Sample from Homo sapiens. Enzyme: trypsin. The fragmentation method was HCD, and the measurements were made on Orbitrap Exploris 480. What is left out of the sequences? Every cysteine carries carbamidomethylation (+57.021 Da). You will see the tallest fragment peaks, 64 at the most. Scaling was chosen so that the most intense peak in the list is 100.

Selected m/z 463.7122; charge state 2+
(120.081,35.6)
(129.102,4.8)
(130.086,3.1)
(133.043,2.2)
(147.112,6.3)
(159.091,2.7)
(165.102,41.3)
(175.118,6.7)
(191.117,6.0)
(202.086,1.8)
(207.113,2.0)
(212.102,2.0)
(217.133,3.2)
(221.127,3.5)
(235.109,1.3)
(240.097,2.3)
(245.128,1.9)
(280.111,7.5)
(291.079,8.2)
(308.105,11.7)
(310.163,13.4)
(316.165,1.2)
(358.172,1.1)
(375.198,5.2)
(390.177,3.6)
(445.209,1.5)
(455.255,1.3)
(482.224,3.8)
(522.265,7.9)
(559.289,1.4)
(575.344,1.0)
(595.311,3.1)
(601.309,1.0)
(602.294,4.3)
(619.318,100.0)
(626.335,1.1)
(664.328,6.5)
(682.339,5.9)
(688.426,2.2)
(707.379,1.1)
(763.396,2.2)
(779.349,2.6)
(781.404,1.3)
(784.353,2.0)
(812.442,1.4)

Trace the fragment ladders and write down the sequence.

The precursor ion (m/z 463.7122, charge 2+) has a neutral mass of 925.410 Da.

The y series goes from the C-terminus, and its starting value is water plus a proton (19.018):
y1 175.118: +156.100 = R
y3 375.198: +200.080 = tentatively A + E, order unknown
y4 522.265: +147.067 = F
y5 619.318: +97.053 = P
y6 779.349: +160.031 = C(+57.02)
From the final y ion to the whole peptide (MH+): 147.07 = F

Partial sequence: FCPF<200.080>R.

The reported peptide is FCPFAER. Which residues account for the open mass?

200.080: AE, 200.080 by calculation
Its calculated mass is 925.412 Da, and the precursor gives 925.410.

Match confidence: confident
Peak labels: 120.08 imm. F, 133.04 imm. C(cam), 175.12 y1, 217.13 internal-PF-CO, 245.13 internal-PF, 280.11 a2, 308.11 b2, 310.16 y5²⁺, 316.17 internal-PFA, 358.17 y3-NH3, 375.20 y3, 390.18 y6²⁺, 445.21 internal-PFAE, 522.27 y4, 601.31 y5-H2O, 602.29 y5-NH3, 619.32 y5, 779.35 y6